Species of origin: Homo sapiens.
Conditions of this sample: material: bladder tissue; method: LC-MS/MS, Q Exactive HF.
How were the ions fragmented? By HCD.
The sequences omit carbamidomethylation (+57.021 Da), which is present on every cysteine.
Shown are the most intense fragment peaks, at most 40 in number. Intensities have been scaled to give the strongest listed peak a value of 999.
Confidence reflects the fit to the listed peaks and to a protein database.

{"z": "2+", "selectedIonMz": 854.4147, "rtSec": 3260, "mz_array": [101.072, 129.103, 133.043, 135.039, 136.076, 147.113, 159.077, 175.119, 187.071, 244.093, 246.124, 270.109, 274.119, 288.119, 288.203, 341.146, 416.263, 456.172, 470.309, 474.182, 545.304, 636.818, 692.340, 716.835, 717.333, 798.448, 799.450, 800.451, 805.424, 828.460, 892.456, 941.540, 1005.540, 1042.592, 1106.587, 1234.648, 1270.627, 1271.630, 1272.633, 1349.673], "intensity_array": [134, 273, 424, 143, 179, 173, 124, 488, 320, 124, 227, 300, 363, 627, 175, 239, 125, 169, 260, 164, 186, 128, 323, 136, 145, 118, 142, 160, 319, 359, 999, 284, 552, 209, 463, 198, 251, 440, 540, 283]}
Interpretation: GETADQTLSLM[Oxidation]EQLR
Confidence: 99%
Modifications: oxidation on M11; Monoisotopic mass: 1706.8145 Da; Precursor mass error: +0.2 ppm; Bonds covered: 13 of 14; Protein: Glutamine--tRNA ligase (QARS1, P47897); Protein positions: 211-225; Species: Homo sapiens; Neutral mass: 1706.815 Da
Explained peaks:
- imm Q, 101.072
- a2, 159.077
- y1, 175.119
- b2, 187.071
- int(DQ), 244.093
- b3-H2O, 270.109
- b3, 288.119
- y2, 288.203
- b4-H2O, 341.146
- y3, 416.263
- b5-H2O, 456.172
- b5, 474.182
- y4, 545.304
- y5, 692.340
- y6, 805.424
- y7-CH4SO, 828.460
- y7, 892.456
- y8-CH4SO, 941.540
- y8, 1005.540
- y9-CH4SO, 1042.592
- y9, 1106.587
- y10, 1234.648
- y11, 1349.673